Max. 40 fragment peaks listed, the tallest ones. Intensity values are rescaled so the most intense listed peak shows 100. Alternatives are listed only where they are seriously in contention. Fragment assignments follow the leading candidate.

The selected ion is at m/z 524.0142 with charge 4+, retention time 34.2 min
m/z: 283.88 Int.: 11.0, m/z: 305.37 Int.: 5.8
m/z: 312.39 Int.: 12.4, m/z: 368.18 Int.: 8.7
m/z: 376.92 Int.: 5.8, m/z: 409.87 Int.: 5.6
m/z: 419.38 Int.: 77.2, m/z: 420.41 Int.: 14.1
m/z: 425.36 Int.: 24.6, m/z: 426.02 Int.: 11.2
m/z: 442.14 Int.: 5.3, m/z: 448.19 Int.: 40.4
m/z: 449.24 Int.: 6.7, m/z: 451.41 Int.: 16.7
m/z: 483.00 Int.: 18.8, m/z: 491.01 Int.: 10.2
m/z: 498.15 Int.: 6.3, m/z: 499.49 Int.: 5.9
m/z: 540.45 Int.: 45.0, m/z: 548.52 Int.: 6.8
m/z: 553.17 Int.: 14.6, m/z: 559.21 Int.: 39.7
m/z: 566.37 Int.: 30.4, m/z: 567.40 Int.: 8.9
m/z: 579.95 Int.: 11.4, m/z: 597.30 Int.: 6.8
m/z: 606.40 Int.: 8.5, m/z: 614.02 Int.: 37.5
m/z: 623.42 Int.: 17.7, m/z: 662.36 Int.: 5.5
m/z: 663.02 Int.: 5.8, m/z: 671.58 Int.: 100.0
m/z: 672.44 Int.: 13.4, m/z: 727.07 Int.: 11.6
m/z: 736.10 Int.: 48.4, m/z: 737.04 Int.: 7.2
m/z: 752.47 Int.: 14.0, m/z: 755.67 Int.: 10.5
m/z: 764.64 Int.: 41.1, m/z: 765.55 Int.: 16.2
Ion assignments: y8++ at 671.58, b1 at 419.38, y9++ at 736.10, y6++ at 540.45, y10++ at 764.64, y8+++ at 448.19, y11+++ at 559.21, y7++ at 614.02, b2 at 566.37, y4++ at 425.36, y5++ at 483.00, b3 at 623.42, y1 at 451.41, b1 13C at 420.41, b4 at 752.47, b3++ at 312.39, y9-H2O++ at 727.07, y9+++ at 491.01, b2 13C at 567.40, b3-NH3 at 606.40, y8-H2O++ at 662.36
Suggested sequence: (itraq8)-NFGEDM(ox)DDERLK(itraq8) (prob. 0.99)
Mods: an iTRAQ 8-plex tag on the N-terminus, oxidation on M6 and an iTRAQ 8-plex tag on K12 | Elemental formula: C74[13C]14H141N23[15N]2O31S | Calculated mass: 2092.0356 Da | Explained intensity: 79% | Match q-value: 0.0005 | Protein: Polyadenylate-binding protein 1 (Pabpc1, Q9EPH8) | Position in protein: 197-208 | Observed mass: 2092.028 Da

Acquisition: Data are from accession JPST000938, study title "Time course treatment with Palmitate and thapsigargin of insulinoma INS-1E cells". The sample analysed here came from Rattus rattus. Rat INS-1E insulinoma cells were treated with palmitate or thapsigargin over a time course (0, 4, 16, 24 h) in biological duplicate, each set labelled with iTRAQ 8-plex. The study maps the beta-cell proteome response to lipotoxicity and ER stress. Conditions of this sample: material: INS-1E insulinoma cells; strain: INS-1E. Digested with trypsin. Instrument used: LTQ Orbitrap Velos. Fragmentation used: CID. Fragment masses are of low resolution, good to about 0.5 m/z.